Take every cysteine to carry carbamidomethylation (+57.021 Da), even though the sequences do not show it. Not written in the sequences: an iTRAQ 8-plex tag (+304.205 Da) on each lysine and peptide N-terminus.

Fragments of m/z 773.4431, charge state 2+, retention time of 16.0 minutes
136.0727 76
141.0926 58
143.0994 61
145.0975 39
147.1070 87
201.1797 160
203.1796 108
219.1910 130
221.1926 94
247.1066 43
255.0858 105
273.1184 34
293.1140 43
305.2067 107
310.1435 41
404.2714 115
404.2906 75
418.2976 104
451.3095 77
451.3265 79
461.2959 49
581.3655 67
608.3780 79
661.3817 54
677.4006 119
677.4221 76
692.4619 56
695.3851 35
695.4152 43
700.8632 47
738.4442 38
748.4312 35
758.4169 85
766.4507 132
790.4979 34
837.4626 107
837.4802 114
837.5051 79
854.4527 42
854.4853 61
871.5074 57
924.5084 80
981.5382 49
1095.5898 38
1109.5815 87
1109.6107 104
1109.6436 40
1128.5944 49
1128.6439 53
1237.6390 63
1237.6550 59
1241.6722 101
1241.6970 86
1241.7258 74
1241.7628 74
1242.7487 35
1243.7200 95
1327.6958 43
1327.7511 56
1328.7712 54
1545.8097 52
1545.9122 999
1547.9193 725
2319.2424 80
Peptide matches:
1. LYTGDLQK - 85%
Elemental formula: C56[13C]14H116N16[15N]2O20
Calculated mass: 1544.9024 Da
Backbone bonds with an ion: 4 of 7
Neutral mass: 1544.872 Da
Stretches of unproven order: T3-D5, L6-Q7
Annotation:
1545.9122 → precursor+
418.2976 → b1+
451.3265 → y1+
581.3655 → b2+
692.4619 → y3+
854.4527 → b5+
1095.5898 → b7+

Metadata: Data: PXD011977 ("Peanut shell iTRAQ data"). Source organism: Arachis hypogaea. Experimental condition: run type: fraction series; material: shell; extract: high-pH reversed-phase peptide fraction; itraq channels: mixed treatment conditions. Proteolytic enzyme: trypsin. Instrument | TripleTOF 5600.